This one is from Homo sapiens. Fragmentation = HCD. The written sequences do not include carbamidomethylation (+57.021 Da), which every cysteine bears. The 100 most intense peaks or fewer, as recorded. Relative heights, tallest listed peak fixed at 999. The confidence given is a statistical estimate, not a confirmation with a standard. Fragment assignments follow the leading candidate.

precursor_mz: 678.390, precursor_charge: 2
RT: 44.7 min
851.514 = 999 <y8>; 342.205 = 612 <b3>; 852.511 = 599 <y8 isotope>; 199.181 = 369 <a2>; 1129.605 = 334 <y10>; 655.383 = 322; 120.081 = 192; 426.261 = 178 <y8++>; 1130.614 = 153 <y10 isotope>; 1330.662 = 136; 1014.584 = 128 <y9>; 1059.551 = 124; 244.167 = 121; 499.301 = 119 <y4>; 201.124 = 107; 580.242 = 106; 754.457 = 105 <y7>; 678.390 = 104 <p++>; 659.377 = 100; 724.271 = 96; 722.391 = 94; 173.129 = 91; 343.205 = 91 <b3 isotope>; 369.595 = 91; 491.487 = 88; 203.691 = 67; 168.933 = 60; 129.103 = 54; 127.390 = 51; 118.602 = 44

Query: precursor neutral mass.
The value is 1354.765 Da, the product of (m/z − 1.00728) and 2.

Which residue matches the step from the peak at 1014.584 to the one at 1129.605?
Subtraction gives 115.021, which matches the residue mass of aspartate (D) (115.027).

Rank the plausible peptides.
LLDYPVGVNPLR
Assignment confidence: almost certain
Next best: nothing close

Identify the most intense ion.
Ion y8 is the peak at m/z 851.514: the last 8 residues (PVGVNPLR), charge 1+.